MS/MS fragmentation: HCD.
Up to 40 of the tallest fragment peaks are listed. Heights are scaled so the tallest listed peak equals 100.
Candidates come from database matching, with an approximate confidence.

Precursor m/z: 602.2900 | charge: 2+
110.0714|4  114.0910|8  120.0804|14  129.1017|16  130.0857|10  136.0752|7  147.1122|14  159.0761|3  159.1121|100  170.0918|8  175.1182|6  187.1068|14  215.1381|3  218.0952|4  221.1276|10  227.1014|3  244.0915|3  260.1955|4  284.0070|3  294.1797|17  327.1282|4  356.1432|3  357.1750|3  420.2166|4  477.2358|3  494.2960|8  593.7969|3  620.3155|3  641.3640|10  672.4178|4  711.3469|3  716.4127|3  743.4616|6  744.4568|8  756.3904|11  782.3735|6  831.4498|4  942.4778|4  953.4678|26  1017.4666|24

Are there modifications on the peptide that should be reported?
Yes, the peptide bears oxidation on M5.

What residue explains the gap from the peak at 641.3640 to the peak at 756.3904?
The gap is 115.0264, which matches aspartate (D), residue mass 115.0269.

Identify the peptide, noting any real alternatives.
SVGGM[Oxidation]DFSLFK 99%

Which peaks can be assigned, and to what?
imm F 120.08; y1-H2O 129.10; y1-NH3 130.09; y1 147.11; a2 159.11; b2 187.11; y2 294.18; y4 494.30; y5 641.36; y6 756.39; y9-CH4SO 953.47; y9 1017.47

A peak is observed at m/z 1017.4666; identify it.
The peak at m/z 1017.4666 is the ion y9, which here means the last 9 residues (GGMDFSLFK), charge 1+.